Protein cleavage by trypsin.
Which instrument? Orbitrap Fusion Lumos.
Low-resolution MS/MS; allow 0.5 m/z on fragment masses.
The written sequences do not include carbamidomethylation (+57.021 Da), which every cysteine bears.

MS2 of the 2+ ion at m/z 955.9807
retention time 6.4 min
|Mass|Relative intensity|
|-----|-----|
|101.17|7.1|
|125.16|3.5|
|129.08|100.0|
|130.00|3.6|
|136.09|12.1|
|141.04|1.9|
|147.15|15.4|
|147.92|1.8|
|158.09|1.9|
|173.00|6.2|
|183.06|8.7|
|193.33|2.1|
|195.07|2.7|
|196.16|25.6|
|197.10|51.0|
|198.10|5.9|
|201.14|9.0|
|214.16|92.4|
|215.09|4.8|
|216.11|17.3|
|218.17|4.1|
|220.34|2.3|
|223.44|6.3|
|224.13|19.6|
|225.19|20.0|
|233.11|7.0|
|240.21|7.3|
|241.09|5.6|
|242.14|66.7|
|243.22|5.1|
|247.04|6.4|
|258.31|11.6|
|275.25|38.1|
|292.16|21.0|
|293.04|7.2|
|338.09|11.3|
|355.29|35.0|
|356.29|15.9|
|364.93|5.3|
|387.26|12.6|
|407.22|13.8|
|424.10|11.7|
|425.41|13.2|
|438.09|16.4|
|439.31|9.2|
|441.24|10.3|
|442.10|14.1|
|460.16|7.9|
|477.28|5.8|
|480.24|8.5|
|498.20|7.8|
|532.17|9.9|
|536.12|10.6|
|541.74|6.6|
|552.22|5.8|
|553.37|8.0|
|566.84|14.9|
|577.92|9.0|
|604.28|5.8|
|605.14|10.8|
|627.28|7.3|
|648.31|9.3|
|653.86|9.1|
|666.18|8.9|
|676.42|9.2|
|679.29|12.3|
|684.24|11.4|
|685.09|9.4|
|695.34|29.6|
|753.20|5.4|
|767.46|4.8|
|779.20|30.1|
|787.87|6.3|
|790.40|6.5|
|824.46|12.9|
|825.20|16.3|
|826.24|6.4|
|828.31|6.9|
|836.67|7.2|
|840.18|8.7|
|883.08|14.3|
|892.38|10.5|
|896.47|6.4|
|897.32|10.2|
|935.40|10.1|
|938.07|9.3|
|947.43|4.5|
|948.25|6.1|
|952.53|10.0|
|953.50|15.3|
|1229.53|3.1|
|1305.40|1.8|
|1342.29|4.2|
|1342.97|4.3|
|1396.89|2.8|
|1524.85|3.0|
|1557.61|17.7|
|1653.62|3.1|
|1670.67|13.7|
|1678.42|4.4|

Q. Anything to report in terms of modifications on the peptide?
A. Modifications to report: none.

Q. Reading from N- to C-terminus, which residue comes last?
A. K, that is, lysine.

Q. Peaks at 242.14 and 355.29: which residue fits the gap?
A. For a gap of 113.15, the match is leucine or isoleucine (L/I), with residue mass 113.08.

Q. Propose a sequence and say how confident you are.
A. QLLSQMEEKEEQYKK
Assignment confidence: confident, 99%

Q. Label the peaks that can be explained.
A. 101.17 a1, 129.08 y1-18, 136.09 imm(Y), 147.15 y1, 214.16 a2, 224.13 b2-18, 225.19 b2-17, 242.14 b2, 258.31 y2-17, 275.25 y2, 338.09 b3-17, 355.29 b3, 424.10 b4-18, 425.41 b4-17, 438.09 y3, 442.10 b4, 552.22 b5-18, 553.37 b5-17, 684.24 b6-17, 695.34 y5, 779.20 y12^2, 824.46 y6, 883.08 b14^2 or y14-18^2, 935.40 y7-17, 952.53 y7

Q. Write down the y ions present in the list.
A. y1, y2, y3, y5, y6, y7 and y12.